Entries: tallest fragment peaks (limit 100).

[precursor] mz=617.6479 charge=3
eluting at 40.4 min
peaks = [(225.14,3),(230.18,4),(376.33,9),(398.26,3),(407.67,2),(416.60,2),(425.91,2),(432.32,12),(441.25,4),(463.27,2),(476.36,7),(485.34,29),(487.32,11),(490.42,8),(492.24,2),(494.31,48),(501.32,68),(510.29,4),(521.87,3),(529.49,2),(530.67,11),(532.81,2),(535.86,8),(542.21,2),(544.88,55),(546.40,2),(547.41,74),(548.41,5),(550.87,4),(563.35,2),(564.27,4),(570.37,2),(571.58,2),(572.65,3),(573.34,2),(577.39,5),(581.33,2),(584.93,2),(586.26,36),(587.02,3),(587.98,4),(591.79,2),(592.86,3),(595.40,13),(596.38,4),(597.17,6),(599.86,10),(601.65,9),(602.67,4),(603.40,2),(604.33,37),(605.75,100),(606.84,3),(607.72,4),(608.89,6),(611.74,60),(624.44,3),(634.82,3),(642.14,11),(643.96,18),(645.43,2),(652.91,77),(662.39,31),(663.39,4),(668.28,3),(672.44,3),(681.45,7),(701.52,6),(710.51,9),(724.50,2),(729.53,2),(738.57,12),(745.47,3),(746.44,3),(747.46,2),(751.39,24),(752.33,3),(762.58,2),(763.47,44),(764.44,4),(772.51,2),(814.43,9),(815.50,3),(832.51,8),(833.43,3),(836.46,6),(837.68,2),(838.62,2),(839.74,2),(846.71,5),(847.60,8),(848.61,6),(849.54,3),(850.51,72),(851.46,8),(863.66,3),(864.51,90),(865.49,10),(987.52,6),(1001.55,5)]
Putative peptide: [TMT6plex]-SDGDFLHSTN[Deamidated]GNK[TMT6plex] 0.99
PTMs: a TMT 6/10/11-plex tag on the N-terminus, deamidation on N10 and a TMT 6/10/11-plex tag on K13; Molecular formula: C73[13C]8H125N19[15N]2O28; Calculated mass: 1849.9212 Da; Bonds covered: 10 of 12; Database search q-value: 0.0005; Protein match: Ceramide transfer protein (CERT1, Q9Y5P4); Protein positions: 212-224; Order not fixed by the main ion series: S1-D2, G3-D4
Labelled peaks:
y1: 376.33
b2: 432.32
y7-H2O^2: 485.34
y2: 490.42
y7^2: 494.31
b7^2: 501.32
b8-H2O^2: 535.86
b8^2: 544.88
y3: 547.41
y3 isotope: 548.41
y8^2: 550.87
b4-H2O or b9-H2O^2: 586.26
b9^2: 595.40
b4: 604.33
precursor-H2O^3: 611.74
y9^2: 624.44
b10-H2O^2: 643.96
b10^2: 652.91
y4: 662.39
y4 isotope: 663.39
y11^2: 710.51
b12^2: 738.57
y5-H2O: 745.47
b5: 751.39
b5 isotope: 752.33
y5: 763.47
y5 isotope: 764.44
y6-H2O: 832.51
y6: 850.51
y6 isotope: 851.46
b6: 864.51
b6 isotope: 865.49
y7: 987.52
b7: 1001.55

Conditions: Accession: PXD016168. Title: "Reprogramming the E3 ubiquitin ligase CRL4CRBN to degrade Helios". The sample was obtained from Homo sapiens. Sample details: run type: fraction series; strain: Jurkat; material: cells; health: T-cell acute lymphoblastic leukemia cell line; time: 4 hours; tmt channels: vehicle (DMSO) x3, ALV1 1 µM, ALV2 1 µM; fraction: 24. Peptides were produced with trypsin as the protease. The mass spectrometer used was Orbitrap Fusion Lumos, with CID as the fragmentation method. Low-resolution MS/MS; allow 0.5 m/z on fragment masses.